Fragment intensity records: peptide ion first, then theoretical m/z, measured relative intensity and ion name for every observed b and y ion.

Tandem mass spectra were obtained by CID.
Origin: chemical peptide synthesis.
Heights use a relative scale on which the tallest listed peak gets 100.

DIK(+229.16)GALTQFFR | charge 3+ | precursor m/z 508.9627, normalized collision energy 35
175.119 12 y1
229.118 10 b2
293.692 5 b3^2
299.161 1 y4^2
322.187 13 y2
349.685 15 y5^2
357.721 46 b5^2
406.227 25 y6^2
414.263 88 b6^2
441.745 60 y7^2
464.787 41 b7^2
469.256 29 y3
470.256 28 y8^2
528.816 14 b8^2
586.376 10 b3
597.314 39 y4
602.350 25 b9^2
643.398 49 b4
648.885 60 y9^2
675.885 24 b10^2
698.362 100 y5
714.435 24 b5
811.446 42 y6
827.519 6 b6
882.483 2 y7
939.505 4 y8

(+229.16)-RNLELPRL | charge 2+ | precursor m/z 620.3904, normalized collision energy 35
288.203 1 y2
371.724 4 b4^2
385.256 15 y3
386.271 12 b1
428.266 6 b5^2
476.793 5 b6^2
498.340 69 y4
500.314 7 b2
554.843 100 b7^2
613.398 8 b3
627.382 2 y5
740.466 6 y6
742.441 71 b4
854.509 16 y7
855.525 20 b5
952.578 2 b6

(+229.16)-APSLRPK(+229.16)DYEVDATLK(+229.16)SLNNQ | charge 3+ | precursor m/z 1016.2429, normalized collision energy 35
301.207 2 b1
604.898 2 b7^2
662.411 43 b8^2
743.943 2 b9^2
754.477 3 b5
808.464 15 b10^2
857.998 5 b11^2
915.512 100 b12^2
919.970 1 y14^2
932.536 8 y6
951.030 4 b13^2
1001.554 5 b14^2
1045.620 4 y7
1058.096 4 b15^2
1146.668 5 y8
1208.788 1 b7
1217.705 30 y9
1225.176 1 y17^2
1236.725 10 b16^2
1280.241 2 b17^2
1323.815 4 b8
1325.234 2 y19^2
1332.732 3 y10
1336.783 4 b18^2
1373.761 22 y20^2
1393.805 1 b19^2
1431.800 3 y11
1450.826 1 b20^2
1723.906 9 y13
1830.016 2 b12

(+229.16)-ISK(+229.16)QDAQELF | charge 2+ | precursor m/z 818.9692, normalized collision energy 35
343.254 4 b1
430.286 1 b2
515.818 47 b5^2
551.337 4 b6^2
607.309 1 y5
615.366 26 b7^2
679.888 100 b8^2
722.336 14 y6
736.430 93 b9^2
787.544 5 b3
915.603 2 b4
1030.630 8 b5
1101.667 3 b6
1207.652 1 y8
1229.725 1 b7
1294.684 5 y9

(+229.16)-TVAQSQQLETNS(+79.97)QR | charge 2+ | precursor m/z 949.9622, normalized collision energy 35
303.178 6 y2
331.218 2 b1
430.286 5 b2
470.176 1 y3
501.323 6 b3
528.229 2 y8^2
584.219 4 y4
592.259 4 y9^2
629.382 14 b4
635.775 2 y10^2
685.266 10 y5
716.414 9 b5
735.323 3 y12^2
784.857 4 y13^2
814.309 7 y6
844.473 13 b6
927.393 100 y7
972.531 8 b7
1085.615 12 b8
1183.510 1 y9
1214.658 17 b9
1270.542 4 y10
1315.706 4 b10
1429.748 3 b11
1469.638 2 y12
1568.706 2 y13
1724.805 3 b13

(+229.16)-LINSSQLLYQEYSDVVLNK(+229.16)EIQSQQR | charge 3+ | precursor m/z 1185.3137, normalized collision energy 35
343.254 4 b1
380.209 1 y6^2
431.236 5 y3
456.338 23 b2
518.268 16 y4
570.381 12 b3
623.359 12 y8^2
646.327 22 y5
657.413 17 b4
680.381 8 y9^2
736.923 20 y10^2
744.445 20 b5
759.411 49 y6
786.457 20 y11^2
835.991 100 y12^2
872.504 53 b6
888.453 33 y7
893.505 12 y13^2
937.021 25 y14^2
985.588 72 b7
1018.552 48 y15^2
1083.074 24 y16^2
1098.672 90 b8
1147.103 41 y17^2
1228.635 34 y18^2
1245.711 18 y8
1261.735 43 b9
1285.177 25 y19^2
1333.744 37 b19^2
1341.719 39 y20^2
1359.754 50 y9
1389.794 35 b10
1398.265 50 b20^2
1405.748 10 y21^2
1449.264 22 y22^2
1454.807 29 b21^2
1472.838 41 y10
1492.780 18 y23^2
1518.837 47 b11
1549.801 78 y24^2
1562.353 7 b23^2
1571.907 37 y11
1606.344 70 y25^2
1626.382 18 b24^2
1670.975 26 y12
1681.900 16 b12
1690.411 31 b25^2
1768.932 7 b13
1786.002 12 y13
1873.034 10 y14
1883.959 38 b14
1983.027 6 b15

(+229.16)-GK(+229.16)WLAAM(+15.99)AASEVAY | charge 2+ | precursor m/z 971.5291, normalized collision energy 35
616.865 9 b7^2
644.450 3 b2
652.383 9 b8^2
687.902 30 b9^2
731.418 18 b10^2
795.939 67 b11^2
830.529 4 b3
845.474 100 b12^2
880.992 93 b13^2
943.613 9 b4
1014.650 9 b5
1085.687 8 b6
1232.723 3 b7
1303.760 3 b8
1374.797 3 b9
1461.829 1 b10